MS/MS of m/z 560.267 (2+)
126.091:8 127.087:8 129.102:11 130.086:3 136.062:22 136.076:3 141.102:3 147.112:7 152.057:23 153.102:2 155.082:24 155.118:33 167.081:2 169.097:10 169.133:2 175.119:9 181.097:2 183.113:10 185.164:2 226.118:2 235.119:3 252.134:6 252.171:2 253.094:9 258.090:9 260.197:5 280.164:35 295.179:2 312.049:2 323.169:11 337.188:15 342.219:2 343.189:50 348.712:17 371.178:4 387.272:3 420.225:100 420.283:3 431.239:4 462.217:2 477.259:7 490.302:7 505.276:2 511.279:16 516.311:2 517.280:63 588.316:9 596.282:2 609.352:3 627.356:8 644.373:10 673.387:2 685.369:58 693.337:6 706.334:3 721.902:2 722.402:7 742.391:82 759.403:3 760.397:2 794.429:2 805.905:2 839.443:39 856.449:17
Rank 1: S(+79.97)LPGPAPC(+57.02)LK
Confidence: almost certain, 99%
Not ruled out: none in contention
Mods: phosphorylation on S1 and carbamidomethylation on C8
Formula: C46H79N12O16PS
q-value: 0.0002
Protein match: AMP deaminase 2 (AMPD2, Q01433)
Residues: 46-55
Species: Homo sapiens
Precursor neutral mass: 1118.519 Da
Residues whose order the peaks leave open: S1-L2
Annotated peaks:
127.087: int(PG-CO)
129.102: y1-H2O
130.086: y1-NH3
141.102: int(PA-CO)
147.112: y1
155.082: int(PG)
169.097: int(PA)
183.113: b2-H3PO4
226.118: int(GPA)
252.134: int(PGP)
253.094: a2
258.090: int(PC(+57.02))
260.197: y2
280.164: b3-H3PO4
323.169: int(PGPA)
337.188: b4-H3PO4
343.189: y6^2+
420.225: y3
505.276: b6-H3PO4
511.279: precursor-H3PO4^2+
517.280: y4
588.316: y5
685.369: y6
742.391: y7
839.443: y8

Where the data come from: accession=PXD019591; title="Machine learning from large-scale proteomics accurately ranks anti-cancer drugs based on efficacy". Species sampled: Homo sapiens. Experimental condition: material: cancer cell line. The peptides come from proteins digested with trypsin. Instrument and fragmentation method: Q Exactive Plus, HCD.